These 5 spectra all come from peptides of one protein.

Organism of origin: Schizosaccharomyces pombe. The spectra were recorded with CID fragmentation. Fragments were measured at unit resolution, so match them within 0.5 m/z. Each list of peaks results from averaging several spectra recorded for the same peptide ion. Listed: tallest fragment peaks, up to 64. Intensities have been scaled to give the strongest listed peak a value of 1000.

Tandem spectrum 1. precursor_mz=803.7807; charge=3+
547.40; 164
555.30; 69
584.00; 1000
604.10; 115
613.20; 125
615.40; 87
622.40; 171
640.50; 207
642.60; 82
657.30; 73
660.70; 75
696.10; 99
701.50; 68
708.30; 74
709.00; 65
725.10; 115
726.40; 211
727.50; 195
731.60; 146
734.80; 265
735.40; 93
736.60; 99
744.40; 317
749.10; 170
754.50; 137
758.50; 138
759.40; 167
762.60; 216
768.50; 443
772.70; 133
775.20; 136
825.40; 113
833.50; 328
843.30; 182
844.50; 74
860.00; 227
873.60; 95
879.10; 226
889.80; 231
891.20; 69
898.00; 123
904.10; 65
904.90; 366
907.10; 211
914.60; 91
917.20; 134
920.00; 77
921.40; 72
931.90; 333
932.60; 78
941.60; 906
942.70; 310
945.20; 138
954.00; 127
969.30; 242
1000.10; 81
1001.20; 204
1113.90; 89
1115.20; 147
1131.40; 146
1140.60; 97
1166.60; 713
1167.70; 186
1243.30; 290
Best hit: GLETTEIVASELPGAPIAIWTLK (prob. 99%)
Assignments:
y4	547.40
y8	941.60
y11 +PGA	1166.60
y11²⁺	584.00
y12²⁺ +L	640.50
y16²⁺	833.50
y17²⁺ +I	889.80
b7	744.40
b8 +V	843.30
b12²⁺	622.40
b15²⁺ +PGA	734.80
b19²⁺	931.90
b6-H2O or b12-H2O²⁺	613.20
y8+i	942.70
y11+i	1167.70

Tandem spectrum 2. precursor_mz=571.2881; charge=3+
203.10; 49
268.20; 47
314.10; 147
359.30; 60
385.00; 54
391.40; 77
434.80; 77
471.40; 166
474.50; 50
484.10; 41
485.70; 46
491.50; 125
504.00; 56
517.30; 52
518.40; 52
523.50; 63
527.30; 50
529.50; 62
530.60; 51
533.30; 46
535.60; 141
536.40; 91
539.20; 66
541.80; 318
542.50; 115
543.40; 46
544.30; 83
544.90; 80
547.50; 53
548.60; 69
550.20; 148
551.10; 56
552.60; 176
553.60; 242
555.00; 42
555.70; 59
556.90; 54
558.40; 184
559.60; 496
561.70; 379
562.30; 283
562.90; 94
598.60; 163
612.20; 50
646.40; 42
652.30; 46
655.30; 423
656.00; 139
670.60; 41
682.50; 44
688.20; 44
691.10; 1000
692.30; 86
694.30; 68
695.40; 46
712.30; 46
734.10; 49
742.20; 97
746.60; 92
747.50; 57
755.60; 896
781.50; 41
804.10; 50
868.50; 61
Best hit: DSEANLTISSPLEAHK (prob. 99%)
Assignments:
y6	694.30
y7 +S	781.50
y8 +S	868.50
y8²⁺	434.80
y9²⁺ +I	491.50
y10²⁺ +T	541.80
y11²⁺ +L	598.60
y12²⁺ +N	655.30
y13²⁺ +A	691.10
y14²⁺ +E	755.60
b2 +DS	203.10
b5 +EAN	517.30
b11²⁺	558.40
y14-H2O²⁺	746.60
b3-H2O	314.10

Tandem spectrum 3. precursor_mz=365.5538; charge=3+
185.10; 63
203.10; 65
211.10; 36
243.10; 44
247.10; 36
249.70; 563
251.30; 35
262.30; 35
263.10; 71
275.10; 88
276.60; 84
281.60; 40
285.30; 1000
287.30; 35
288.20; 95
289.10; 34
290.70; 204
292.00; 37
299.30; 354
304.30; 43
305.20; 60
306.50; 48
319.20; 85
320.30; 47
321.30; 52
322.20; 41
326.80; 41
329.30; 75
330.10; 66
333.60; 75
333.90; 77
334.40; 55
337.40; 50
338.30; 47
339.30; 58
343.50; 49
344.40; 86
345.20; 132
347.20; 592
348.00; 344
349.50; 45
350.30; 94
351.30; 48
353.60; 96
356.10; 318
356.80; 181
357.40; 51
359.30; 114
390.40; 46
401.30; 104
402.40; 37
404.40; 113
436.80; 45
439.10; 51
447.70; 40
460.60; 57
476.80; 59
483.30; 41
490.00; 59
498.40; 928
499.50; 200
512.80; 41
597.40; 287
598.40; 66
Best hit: AFHQIPILR (prob. 99%)
Assignments:
y2 +LR	288.20
y3 +I	401.30
y4 +P	498.40
y4²⁺	249.70
b3 +AFH	356.10
b5 +QI	597.40
b5²⁺	299.30
b7²⁺ +PI	404.40
y3+i	402.40
y4+i	499.50
b5+i	598.40

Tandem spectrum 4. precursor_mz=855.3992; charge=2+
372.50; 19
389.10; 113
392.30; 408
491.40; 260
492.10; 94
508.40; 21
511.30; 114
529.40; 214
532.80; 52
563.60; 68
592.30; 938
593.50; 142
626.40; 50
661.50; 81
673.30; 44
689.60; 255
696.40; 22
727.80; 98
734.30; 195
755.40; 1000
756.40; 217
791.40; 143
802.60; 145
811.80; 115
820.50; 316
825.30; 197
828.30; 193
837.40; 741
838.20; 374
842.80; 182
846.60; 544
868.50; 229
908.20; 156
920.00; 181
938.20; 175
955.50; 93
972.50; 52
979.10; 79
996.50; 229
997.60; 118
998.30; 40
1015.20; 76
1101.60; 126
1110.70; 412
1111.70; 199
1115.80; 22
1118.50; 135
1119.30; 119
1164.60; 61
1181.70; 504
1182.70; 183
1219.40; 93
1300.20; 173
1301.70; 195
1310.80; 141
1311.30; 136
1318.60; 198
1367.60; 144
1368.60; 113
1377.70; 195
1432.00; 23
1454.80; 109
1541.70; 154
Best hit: APSSGEANQLYTVC[+57.0215]GR (prob. 99%)
Assignments:
y3 +C[+57.0215]GR	392.30
y4 +V	491.40
y5 +T	592.30
y6 +Y	755.40
y7 +L	868.50
y8 +Q	996.50
y9 +N	1110.70
y10 +A	1181.70
y11 +E	1310.80
y12 +G	1367.60
y13 +S	1454.80
y14 +S	1541.70
b6	529.40
b10	955.50
b11 +Y	1118.50
b13 +TV	1318.60
y10-NH3	1164.60
b6-H2O	511.30
b8-H2O	696.40
b11-NH3	1101.60
b13-NH3	1301.70
a5	372.50
prec-H2O²⁺	846.60
y6+i	756.40
y8+i	997.60
y9+i	1111.70
b11+i	1119.30
y10+i	1182.70
y12+i	1368.60

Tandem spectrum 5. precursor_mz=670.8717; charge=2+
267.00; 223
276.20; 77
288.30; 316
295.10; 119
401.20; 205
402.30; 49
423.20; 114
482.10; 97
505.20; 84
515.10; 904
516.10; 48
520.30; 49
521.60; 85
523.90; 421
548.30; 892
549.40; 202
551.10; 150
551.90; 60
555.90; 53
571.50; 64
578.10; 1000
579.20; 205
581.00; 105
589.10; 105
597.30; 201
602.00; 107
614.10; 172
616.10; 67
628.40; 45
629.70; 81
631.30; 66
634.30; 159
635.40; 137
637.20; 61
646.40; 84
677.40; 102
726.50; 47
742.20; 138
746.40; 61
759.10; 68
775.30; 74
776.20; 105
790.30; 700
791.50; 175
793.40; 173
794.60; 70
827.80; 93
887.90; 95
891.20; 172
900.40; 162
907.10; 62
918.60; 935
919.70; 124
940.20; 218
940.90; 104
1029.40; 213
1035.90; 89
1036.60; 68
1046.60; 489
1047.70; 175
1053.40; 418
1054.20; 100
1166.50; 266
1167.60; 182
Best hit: FFQQLEFLLR (prob. 99%)
Assignments:
y2 +LR	288.30
y3 +L	401.20
y4 +F	548.30
y5 +E	677.40
y6 +L	790.30
y7 +Q	918.60
y8 +Q	1046.60
y8²⁺	523.90
y9²⁺ +F	597.30
b2 +FF	295.10
b3 +Q	423.20
b4 +Q	551.10
b6 +LE	793.40
b7 +F	940.20
b8 +L	1053.40
b9 +L	1166.50
y7-H2O	900.40
b5-H2O	646.40
b6-H2O	775.30
b6-NH3	776.20
b8-NH3	1036.60
a2	267.00
y3+i	402.30
y4+i	549.40
b4+i	551.90
b6+i	794.60
y7+i	919.70
y8+i	1047.70
b9+i	1167.60

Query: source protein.
Pre-mRNA-splicing factor prp12 (prp12, Q9UTT2).

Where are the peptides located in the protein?
DSEANLTISSPLEAHK (153-168), AFHQIPILR (270-278), APSSGEANQLYTVCGR (439-454), GLETTEIVASELPGAPIAIWTLK (466-488), FFQQLEFLLR (1130-1139).

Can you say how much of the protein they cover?
They cover 6% of the protein, 74 of its 1206 residues.